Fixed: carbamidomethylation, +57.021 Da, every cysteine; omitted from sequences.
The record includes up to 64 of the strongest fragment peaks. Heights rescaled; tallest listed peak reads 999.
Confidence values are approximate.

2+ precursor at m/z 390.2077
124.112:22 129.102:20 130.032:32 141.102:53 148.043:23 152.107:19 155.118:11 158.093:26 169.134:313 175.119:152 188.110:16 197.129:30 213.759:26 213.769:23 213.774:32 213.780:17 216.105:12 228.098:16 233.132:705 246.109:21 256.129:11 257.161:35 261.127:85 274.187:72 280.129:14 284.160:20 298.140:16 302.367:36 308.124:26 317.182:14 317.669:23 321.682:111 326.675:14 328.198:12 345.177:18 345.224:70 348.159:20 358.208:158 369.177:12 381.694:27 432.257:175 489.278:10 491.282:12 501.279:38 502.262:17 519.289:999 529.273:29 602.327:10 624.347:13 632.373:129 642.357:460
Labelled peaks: 519.289 y5, 233.132 a2, 432.257 y4, 358.208 prec-CH4SO++, 175.119 y1, 632.373 y6, 261.127 b2, 274.187 y2, 345.224 y3, 501.279 y5-H2O, 257.161 y2-NH3, 197.129 b2-CH4SO, 381.694 prec-NH3++, 158.093 y1-NH3, 246.109 SSA internal, 348.159 b3, 284.160 b3-CH4SO, 345.177 SSAV internal, 502.262 y5-NH3, 228.098 SSA-H2O internal, 328.198 y3-NH3
Proposed sequence: M(ox)ISSAVR (secure, 99%)
Modified residues: oxidation on M1
Explained intensity: 66%
Bonds covered: 6 of 6
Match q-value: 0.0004
Precursor neutral mass: 778.401 Da

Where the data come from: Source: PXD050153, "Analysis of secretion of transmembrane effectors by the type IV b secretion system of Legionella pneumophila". Organism: Legionella pneumophila. Digestion was done with trypsin. Instrument: Q Exactive; fragmentation: HCD.